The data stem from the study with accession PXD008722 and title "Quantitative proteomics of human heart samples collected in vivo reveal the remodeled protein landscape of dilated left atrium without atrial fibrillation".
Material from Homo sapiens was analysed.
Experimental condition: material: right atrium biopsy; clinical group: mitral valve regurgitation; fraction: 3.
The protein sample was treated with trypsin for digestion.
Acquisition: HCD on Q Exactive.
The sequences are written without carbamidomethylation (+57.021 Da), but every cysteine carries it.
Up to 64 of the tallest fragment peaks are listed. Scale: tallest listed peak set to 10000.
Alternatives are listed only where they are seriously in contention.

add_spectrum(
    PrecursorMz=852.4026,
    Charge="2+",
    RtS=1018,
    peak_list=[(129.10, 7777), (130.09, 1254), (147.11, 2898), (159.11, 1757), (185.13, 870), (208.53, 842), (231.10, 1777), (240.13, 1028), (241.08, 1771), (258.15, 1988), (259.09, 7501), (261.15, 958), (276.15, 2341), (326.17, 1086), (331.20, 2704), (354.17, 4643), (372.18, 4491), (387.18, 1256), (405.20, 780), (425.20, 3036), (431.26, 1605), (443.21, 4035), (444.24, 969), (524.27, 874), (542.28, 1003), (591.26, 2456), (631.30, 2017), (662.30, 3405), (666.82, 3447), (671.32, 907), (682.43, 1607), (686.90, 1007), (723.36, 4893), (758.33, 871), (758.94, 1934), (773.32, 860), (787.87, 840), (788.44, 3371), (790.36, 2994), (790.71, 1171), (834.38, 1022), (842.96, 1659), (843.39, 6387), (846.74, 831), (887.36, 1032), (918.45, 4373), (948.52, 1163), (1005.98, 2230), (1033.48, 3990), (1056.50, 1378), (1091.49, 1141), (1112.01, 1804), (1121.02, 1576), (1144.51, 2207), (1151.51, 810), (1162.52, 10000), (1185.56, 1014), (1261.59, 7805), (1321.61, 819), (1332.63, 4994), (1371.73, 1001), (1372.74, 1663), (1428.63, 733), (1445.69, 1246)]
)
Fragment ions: 1162.52 is y10; 1261.59 is y11; 129.10 is y1-H2O; 259.09 is b2; 843.39 is p-H2O++; 1332.63 is y12; 723.36 is y13++; 354.17 is b3-H2O; 372.18 is b3; 918.45 is y8; 443.21 is b4; 1033.48 is y9; 666.82 is y12++; 662.30 is y6; 425.20 is b4-H2O; 790.36 is y7; 147.11 is y1; 591.26 is y5; 276.15 is y2; 1144.51 is y10-H2O; 631.30 is y11++; 258.15 is y2-H2O; 231.10 is a2; 241.08 is b2-H2O; 387.18 is y3-H2O; 130.09 is y1-NH3; 542.28 is b5; 671.32 is b6; 524.27 is b5-H2O; 185.13 is int(LA); 773.32 is y7-NH3; 787.87 is y14++; 405.20 is y3; 1428.63 is b13
Ranked matches:
1. EELAVEDKQAGEEEK - 0.99
Precursor error: +0.5 ppm
Bonds covered: 13 of 14
Organism: Homo sapiens
Cleavage: one end was not made by the enzyme
Order not shown by the fragments: G11-E12